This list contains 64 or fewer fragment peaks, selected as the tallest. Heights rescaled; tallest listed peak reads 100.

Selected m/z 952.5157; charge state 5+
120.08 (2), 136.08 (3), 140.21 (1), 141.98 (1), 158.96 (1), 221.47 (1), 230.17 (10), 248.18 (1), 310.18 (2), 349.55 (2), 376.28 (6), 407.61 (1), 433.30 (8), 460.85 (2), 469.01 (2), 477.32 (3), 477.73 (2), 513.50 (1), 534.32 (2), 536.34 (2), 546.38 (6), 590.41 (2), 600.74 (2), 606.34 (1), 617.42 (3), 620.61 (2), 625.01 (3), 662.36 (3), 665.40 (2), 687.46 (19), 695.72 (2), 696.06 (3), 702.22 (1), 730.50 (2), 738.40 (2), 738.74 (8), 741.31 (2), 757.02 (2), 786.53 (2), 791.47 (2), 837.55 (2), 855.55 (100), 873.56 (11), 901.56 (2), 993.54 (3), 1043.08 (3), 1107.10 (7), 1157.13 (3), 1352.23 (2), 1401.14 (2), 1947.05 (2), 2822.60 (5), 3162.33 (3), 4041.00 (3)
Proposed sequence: (tmt)-RAQEAVVNGRPFSETLVEVLYNINEQLQTDDVDVPLTK(tmt)
Reliability: 60%
Not ruled out: anything else 40%
Peaks accounted for:
y4+	687.46
intact tag	230.17
b18++	1107.10
y1+	376.28
b16+++	662.36
y2+	477.32
immonium Y	136.08
y5+	786.53
b18+++	738.40
immonium F	120.08
y6+	901.56
y3+	590.41

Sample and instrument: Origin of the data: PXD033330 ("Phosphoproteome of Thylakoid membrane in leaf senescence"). The sample was prepared from Arabidopsis thaliana. The sample: material: leaf thylakoid membrane; extract: phosphopeptides (Fe3+-NTA IMAC enrichment); fraction: 03. The protease used was trypsin. Analysis was carried out on Q Exactive.